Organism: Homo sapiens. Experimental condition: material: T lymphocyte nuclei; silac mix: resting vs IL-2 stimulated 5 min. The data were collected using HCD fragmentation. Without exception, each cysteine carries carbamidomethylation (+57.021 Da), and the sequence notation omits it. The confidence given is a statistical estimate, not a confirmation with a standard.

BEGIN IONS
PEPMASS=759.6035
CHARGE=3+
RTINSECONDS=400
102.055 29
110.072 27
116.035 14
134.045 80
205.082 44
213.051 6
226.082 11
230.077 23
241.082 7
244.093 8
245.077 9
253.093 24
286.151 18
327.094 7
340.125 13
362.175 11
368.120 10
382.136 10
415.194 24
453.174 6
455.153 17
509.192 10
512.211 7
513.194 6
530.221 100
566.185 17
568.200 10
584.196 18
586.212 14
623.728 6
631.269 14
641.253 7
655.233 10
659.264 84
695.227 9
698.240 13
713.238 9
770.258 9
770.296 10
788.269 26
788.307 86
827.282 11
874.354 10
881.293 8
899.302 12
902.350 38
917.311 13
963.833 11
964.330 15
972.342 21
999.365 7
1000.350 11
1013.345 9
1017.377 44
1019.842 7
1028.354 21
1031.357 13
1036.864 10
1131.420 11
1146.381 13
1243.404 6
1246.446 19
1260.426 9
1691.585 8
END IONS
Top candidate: REEDEENDNDNESDHDEAD
Confidence: very strong, 99%
Other contenders: none found
Theoretical neutral mass: 2275.7857 Da; Precursor mass error: +1.3 ppm; Protein match: Chromatin accessibility complex protein 1 (CHRAC1, Q9NRG0); Protein positions: 112-130; Organism: Homo sapiens; Measured neutral mass: 2275.789 Da; Order not fixed by the main ion series: R1-E2, S13-D14, H15-D16
Fragment assignments:
y1: 134.045
y2: 205.082
y5: 586.212
y7: 788.269
y8: 917.311
y9: 1031.357
y10: 1146.381
y11: 1260.426
b2: 286.151
b3: 415.194
b4: 530.221
b5: 659.264
b6: 788.307
b7: 902.350
b8: 1017.377
b8++: 509.192
b9: 1131.420
b10: 1246.446
b10++: 623.728
b14: 1691.585
b16++: 972.342
b17++: 1036.864
y1-H2O: 116.035
y5-H2O: 568.200
y7-H2O: 770.258
y8-H2O: 899.302
y9-H2O: 1013.345
y11-NH3: 1243.404
b4-H2O: 512.211
b4-NH3: 513.194
b5-H2O: 641.253
b6-H2O: 770.296
b8-H2O: 999.365
b8-NH3: 1000.350
b16-NH3++: 963.833
b17-NH3++: 1028.354
a5: 631.269
a7: 874.354
internal EN-H2O: 226.082
internal ND: 230.077
internal EN: 244.093
internal ED: 245.077
internal DH: 253.093
internal SDH: 340.125
internal DHD: 368.120
internal HDE: 382.136
internal HDEA: 453.174
internal SDHD: 455.153
imm E: 102.055
imm H: 110.072
b16-NH3++ iso1: 964.330